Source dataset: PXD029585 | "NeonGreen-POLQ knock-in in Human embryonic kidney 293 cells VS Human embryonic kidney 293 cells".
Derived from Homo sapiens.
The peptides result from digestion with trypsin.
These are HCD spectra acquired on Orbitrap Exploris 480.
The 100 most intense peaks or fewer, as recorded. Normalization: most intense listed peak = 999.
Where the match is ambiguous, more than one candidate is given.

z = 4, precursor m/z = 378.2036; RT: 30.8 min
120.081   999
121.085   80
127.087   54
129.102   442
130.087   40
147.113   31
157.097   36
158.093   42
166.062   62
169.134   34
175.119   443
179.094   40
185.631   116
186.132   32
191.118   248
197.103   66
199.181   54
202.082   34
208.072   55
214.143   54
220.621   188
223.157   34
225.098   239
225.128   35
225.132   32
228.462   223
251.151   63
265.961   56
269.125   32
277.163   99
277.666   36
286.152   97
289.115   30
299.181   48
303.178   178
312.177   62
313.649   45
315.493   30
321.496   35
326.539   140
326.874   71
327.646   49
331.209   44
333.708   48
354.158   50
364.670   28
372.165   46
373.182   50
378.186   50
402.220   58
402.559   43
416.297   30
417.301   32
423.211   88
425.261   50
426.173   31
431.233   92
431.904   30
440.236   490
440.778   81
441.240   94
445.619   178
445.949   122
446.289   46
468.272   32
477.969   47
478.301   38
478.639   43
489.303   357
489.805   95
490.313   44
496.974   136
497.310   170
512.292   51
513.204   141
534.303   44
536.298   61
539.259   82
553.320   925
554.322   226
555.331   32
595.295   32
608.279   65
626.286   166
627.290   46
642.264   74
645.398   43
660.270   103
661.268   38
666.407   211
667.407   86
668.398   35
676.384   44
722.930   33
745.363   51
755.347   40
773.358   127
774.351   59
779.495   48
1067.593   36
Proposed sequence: AFSHSSNLILHQR
Match probability: 0.99
Also possible: nothing close
Modified residues: none; Bond coverage: 9 of 12; Species: Homo sapiens
Ion assignments:
120.081	F immonium
121.085	F immonium isotope
158.093	y1-17
175.119	y1
191.118	a2
197.103	int(SH-28)
202.082	int(SN)
220.621	y3^2
223.157	int(LH-28)
225.098	int(SH)
251.151	int(LH)
277.163	y4^2
277.666	y4^2 isotope
286.152	y2-17
289.115	int(SSN)
303.178	y2
333.708	y5^2
354.158	int(FSH-18)
372.165	int(FSH)
402.220	y10^3
423.211	y3-17
426.173	int(HSSN)
431.233	y11^3
440.236	y3
441.240	y3 isotope
534.303	y9^2
536.298	y4-17
553.320	y4
554.322	y4 isotope
666.407	y5
667.407	y5 isotope
779.495	y6
1067.593	y9